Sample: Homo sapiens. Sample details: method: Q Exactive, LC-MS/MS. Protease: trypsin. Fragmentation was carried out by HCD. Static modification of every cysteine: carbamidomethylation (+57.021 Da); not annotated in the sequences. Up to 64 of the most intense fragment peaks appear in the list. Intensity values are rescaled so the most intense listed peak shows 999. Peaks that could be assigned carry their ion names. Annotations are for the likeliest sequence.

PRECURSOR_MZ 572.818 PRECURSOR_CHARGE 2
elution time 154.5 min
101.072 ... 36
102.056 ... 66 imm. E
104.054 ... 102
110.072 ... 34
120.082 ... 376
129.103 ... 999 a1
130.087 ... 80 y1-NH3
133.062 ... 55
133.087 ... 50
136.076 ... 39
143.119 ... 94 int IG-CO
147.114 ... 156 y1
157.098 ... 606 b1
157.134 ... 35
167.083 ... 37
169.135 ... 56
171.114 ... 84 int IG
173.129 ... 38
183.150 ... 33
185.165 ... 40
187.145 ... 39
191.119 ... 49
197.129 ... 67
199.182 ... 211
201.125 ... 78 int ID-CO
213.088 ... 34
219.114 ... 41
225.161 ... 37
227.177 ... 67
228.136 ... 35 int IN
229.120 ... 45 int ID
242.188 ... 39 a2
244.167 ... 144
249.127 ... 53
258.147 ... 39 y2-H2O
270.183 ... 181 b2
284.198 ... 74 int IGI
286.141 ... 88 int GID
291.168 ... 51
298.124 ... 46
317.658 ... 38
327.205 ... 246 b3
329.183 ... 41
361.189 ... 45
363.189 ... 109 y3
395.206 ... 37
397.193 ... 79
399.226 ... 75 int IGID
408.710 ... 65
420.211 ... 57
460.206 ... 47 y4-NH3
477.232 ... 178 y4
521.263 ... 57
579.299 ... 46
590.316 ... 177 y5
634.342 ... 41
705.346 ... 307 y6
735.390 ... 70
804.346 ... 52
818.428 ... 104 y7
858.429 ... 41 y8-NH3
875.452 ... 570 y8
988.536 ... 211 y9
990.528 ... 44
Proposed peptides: {"(+43.01)-IIGIDINSEK": "near certain"}
Modifications: carbamylation on the N-terminus
Calculated mass: 1143.6136 Da
Share of listed intensity explained: 66%
Protein match: All-trans-retinol dehydrogenase [NAD(+)] ADH4 (ADH4, P08319)
Location: 225-234
Organism: Homo sapiens
Precursor neutral mass: 1143.621 Da
Order taken from the database: S8-E9